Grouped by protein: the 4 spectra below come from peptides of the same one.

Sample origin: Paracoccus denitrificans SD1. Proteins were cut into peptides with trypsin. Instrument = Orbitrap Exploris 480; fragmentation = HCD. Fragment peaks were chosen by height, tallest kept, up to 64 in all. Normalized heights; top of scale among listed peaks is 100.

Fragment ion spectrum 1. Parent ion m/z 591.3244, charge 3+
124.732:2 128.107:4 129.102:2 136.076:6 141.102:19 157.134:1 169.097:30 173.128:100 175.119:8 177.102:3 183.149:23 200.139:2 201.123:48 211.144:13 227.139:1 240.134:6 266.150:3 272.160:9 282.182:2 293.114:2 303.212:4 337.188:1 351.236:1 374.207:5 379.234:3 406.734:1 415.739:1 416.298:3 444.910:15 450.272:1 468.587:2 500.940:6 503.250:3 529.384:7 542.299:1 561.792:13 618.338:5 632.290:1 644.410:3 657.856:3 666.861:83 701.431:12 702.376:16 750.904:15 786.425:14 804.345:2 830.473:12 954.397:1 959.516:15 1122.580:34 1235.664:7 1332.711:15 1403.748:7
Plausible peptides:
1. SIAPAPIYEEGDLIKR - 99%
Interpreted peaks: 175.119 y1 | 303.212 y2 | 416.298 y3 | 529.384 y4 | 644.410 y5 | 701.431 y6 | 830.473 y7 | 415.739 y7^2+ | 959.516 y8 | 1122.580 y9 | 561.792 y9^2+ | 1235.664 y10 | 618.338 y10^2+ | 1332.711 y11 | 666.861 y11^2+ | 1403.748 y12 | 702.376 y12^2+ | 750.904 y13^2+ | 500.940 y13^3+ | 786.425 y14^2+ | 201.123 b2 | 272.160 b3 | 200.139 y3-17^2+ | 406.734 y7-18^2+ | 657.856 y11-18^2+ | 173.128 a2 | 141.102 int(AP-28) | 169.097 int(AP) | 183.149 int(PI-28) | 211.144 int(PI) | 240.134 int(APA) | 266.150 int(PAP) | 282.182 int(IAP) | 293.114 int(YE) | 337.188 int(APAP) | 374.207 int(PIY) | 379.234 int(PAPI) | 503.250 int(PIYE) | 542.299 int(PAPIY) | 632.290 int(PIYEE) | 136.076 immonium Y

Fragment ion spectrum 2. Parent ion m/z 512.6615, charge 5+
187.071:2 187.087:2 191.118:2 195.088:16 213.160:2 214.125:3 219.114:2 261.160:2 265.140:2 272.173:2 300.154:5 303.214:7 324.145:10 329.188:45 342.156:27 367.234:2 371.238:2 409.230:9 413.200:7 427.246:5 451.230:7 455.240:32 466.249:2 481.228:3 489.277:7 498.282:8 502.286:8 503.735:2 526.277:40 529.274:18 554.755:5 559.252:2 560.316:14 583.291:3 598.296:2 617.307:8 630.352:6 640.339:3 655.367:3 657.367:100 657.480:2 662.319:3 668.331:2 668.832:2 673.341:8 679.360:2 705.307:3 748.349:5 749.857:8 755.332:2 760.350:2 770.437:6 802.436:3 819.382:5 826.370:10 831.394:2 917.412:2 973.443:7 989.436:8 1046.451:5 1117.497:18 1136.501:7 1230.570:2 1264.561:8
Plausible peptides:
1. HGFLAFAEIHPDYYQIPAADRK - 99%
Interpreted peaks: 303.214 y2 | 489.277 y4 | 560.316 y5 | 657.367 y6 | 329.188 y6^2+ | 195.088 b2 | 342.156 b3 | 455.240 b4 | 526.277 b5 | 673.341 b6 | 668.331 b12^2+ | 749.857 b13^2+ | 831.394 b14^2+ | 640.339 y6-17 | 324.145 b3-18 | 427.246 a4 | 498.282 a5 | 187.071 int(AD) | 191.118 int(AF-28) | 219.114 int(AF) | 261.160 int(FL) | 451.230 int(AEIH) | 668.832 b12^2+ M+1

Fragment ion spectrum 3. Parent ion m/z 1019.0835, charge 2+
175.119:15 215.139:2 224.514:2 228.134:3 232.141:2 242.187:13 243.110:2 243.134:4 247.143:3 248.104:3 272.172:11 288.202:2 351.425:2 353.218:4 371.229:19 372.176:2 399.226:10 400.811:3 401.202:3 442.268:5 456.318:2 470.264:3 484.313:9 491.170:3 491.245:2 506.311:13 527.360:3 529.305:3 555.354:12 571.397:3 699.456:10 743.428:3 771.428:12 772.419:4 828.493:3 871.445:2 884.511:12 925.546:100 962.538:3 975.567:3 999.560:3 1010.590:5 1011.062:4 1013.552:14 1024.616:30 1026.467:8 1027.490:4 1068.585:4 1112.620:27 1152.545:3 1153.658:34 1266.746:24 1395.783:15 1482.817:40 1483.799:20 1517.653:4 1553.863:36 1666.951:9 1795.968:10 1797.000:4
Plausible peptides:
1. LKEIASELEVPEGAGLIIR - 99%
Interpreted peaks: 175.119 y1 | 288.202 y2 | 571.397 y5 | 699.456 y7 | 828.493 y8 | 925.546 y9 | 1024.616 y10 | 1153.658 y11 | 1266.746 y12 | 1395.783 y13 | 1482.817 y14 | 1553.863 y15 | 1666.951 y16 | 1795.968 y17 | 962.538 y18^2+ | 242.187 b2 | 371.229 b3 | 484.313 b4 | 555.354 b5 | 771.428 b7 | 884.511 b8 | 1013.552 b9 | 1112.620 b10 | 353.218 b3-18 | 456.318 a4 | 743.428 a7 | 215.139 int(EI-28) | 243.134 int(EI) | 372.176 int(ELE) | 401.202 int(EIAS) | 442.268 int(KEIA)

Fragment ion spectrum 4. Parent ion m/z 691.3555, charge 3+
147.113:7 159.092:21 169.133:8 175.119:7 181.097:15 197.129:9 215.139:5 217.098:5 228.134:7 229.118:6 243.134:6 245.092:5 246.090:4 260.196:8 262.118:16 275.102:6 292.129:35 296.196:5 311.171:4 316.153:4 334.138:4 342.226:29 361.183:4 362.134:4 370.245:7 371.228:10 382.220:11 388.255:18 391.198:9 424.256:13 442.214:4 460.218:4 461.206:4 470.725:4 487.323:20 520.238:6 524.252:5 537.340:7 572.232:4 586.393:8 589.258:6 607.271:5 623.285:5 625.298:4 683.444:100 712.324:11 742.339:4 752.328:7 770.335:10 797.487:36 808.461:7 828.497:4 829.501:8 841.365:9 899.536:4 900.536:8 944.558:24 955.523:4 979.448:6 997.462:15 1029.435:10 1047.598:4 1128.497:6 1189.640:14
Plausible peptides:
1. YQVESYLGGMFNPVVQLK - 99%
Interpreted peaks: 147.113 y1 | 260.196 y2 | 388.255 y3 | 487.323 y4 | 586.393 y5 | 683.444 y6 | 342.226 y6^2+ | 797.487 y7 | 944.558 y8 | 1189.640 y11 | 292.129 b2 | 391.198 b3 | 520.238 b4 | 607.271 b5 | 770.335 b6 | 997.462 b9 | 1128.497 b10 | 370.245 y3-18 | 371.228 y3-17 | 275.102 b2-17 | 589.258 b5-18 | 752.328 b6-18 | 979.448 b9-18 | 742.339 a6 | 169.133 int(PV-28) | 197.129 int(PV) | 228.134 int(QV) | 229.118 int(VE) | 246.090 int(GGM) | 262.118 int(FN) | 296.196 int(PVV) | 311.171 int(NPV) | 424.256 int(PVVQ) | 537.340 int(PVVQL)
Another precursor seems to contribute: IEATYGVDKEVVAAVWGMESTYGER (4+, m/z 690.84): 175.119 y1 | 243.134 b2 | 361.183 y3 | 625.298 y5 | 712.324 y6 | 841.365 y7 | 1029.435 y9

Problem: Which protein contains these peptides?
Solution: Ribonuclease E (rne, A1B6A5).

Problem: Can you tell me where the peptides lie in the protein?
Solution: HGFLAFAEIHPDYYQIPAADRK (66-87), LKEIASELEVPEGAGLIIR (272-290), SIAPAPIYEEGDLIKR (322-337), YQVESYLGGMFNPVVQLK (389-406).

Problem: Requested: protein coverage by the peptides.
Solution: 9% coverage, from 75 of 869 residues.